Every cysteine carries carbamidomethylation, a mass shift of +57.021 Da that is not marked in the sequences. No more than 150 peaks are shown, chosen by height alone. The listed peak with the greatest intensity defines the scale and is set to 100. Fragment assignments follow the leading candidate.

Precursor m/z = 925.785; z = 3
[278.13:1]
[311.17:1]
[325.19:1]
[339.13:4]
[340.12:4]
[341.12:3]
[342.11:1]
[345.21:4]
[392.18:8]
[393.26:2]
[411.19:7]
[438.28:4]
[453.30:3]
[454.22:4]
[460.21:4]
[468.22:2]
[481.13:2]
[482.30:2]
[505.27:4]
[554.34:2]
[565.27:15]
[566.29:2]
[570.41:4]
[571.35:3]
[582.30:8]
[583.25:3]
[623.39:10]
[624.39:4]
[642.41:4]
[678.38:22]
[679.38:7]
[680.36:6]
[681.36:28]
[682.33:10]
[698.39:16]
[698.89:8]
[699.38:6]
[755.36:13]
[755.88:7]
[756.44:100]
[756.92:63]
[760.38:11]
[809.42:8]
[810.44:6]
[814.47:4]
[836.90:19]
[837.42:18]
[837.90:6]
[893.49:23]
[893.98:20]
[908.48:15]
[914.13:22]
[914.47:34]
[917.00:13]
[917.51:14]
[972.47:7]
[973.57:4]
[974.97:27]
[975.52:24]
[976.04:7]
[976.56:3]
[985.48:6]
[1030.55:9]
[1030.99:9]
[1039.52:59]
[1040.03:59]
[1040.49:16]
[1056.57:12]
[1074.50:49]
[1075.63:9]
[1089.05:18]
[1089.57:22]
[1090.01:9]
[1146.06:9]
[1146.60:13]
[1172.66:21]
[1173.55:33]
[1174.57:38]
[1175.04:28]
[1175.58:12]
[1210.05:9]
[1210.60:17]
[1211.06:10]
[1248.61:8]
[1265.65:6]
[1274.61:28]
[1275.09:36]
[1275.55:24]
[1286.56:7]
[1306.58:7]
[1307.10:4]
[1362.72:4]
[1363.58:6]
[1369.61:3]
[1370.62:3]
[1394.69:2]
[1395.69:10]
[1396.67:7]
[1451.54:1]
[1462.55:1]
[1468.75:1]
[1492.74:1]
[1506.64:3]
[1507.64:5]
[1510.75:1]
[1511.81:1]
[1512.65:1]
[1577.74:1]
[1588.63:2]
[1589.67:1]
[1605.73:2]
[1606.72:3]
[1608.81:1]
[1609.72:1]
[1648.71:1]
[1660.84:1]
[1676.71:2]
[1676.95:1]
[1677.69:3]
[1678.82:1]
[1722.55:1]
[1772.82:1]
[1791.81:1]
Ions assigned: 392.18 y3 +NMK; 505.27 y4 +I; 642.41 y5 +H; 985.48 y8 +TNQ; 1056.57 y9 +A; 1395.69 y12 +PEL; 755.36 y13++ +N; 836.90 y14++ +Y; 893.49 y15++ +L; 974.97 y16++ +Y; 1039.52 y17++ +E; 1089.05 y18++ +V; 1146.06 y19++ +N; 1174.57 y20++ +G; 1210.05 y21++ +A; 1275.09 y22++ +E; 1606.72 b14; 1030.55 y17-H2O++; 1265.65 y22-H2O++; 339.13 b3-H2O; 340.12 b3-NH3; 411.19 b4-NH3; 468.22 b5-NH3; 582.30 b6-NH3; 681.36 b7-NH3; 809.42 b8-H2O; 972.47 b9-H2O; 1248.61 b11-H2O; 1362.72 b12-H2O; 1363.58 b12-NH3; 1588.63 b14-H2O; 698.39 b7 or y12++; 393.26 y3 isotope; 583.25 b6-NH3 isotope; 682.33 b7-NH3 isotope; 973.57 b9-H2O isotope; 1396.67 y12 isotope
Suggested sequence: QVEAGNVEYLYNPELATNQHINMK (prob. 99%)
PTMs: none | Molecular formula: C121H187N33O40S | Backbone bonds with an ion: 17 of 23 | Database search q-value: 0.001

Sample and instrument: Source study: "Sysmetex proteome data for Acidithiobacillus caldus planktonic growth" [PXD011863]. Material from Acidithiobacillus caldus was analysed. Proteolysis was carried out with trypsin. Data were collected on LTQ Orbitrap Elite. Fragment m/z values are accurate only to about 0.5.